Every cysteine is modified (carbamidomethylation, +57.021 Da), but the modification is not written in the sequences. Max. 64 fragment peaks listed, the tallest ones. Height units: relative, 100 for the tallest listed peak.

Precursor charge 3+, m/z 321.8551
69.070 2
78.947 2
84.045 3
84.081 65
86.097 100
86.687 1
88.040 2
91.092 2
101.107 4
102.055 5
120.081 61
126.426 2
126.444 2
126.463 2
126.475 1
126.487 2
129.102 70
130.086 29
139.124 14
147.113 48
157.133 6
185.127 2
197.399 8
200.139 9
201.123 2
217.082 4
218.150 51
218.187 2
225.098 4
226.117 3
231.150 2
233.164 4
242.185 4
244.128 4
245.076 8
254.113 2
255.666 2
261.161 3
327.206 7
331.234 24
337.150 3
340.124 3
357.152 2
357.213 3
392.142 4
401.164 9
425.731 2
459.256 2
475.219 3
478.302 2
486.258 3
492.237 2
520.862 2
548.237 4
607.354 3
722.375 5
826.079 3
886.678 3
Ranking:
1) LKDEFLAK 99%
Molecular formula: C45H74N10O13
Calculated mass: 962.5437 Da
Precursor mass error: -0.2 ppm
Bond coverage: 7 of 7
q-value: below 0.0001
Source protein: PX domain-containing protein (SMACR_01604, A0A8S9A2C1)
Organism: Sordaria macrospora
Observed mass: 962.543 Da
Order not shown by the fragments: none
Fragment assignments: imm L/I at 86.10; y1-H2O at 129.10; imm K-NH3 at 84.08; imm F at 120.08; y2 at 218.15; y1 at 147.11; y1-NH3 at 130.09; y3 at 331.23; y2-H2O at 200.14; internal DE at 245.08; internal LA-CO at 157.13; imm E at 102.06; y6 at 722.38; internal KD at 244.13; internal FL-CO at 233.16; imm K at 101.11; b2 at 242.19; internal DE-CO at 217.08; internal FL at 261.16; b4 at 486.26; y5 at 607.35; b3 at 357.21; imm E-H2O at 84.05; y7²⁺ at 425.73; y4 at 478.30; y2-NH3 at 201.12; internal LA at 185.13; imm D at 88.04

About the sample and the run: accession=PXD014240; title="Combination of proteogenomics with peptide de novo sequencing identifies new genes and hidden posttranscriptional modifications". The sample under study is from Sordaria macrospora. Sample conditions: strain: R19027 (wild type); genotype: wild type; genome: PRJNA391581; material: mycelium; time: 7 days; medium: BMM liquid medium; method: trypsin digestion, pH 8. The peptides come from proteins digested with trypsin.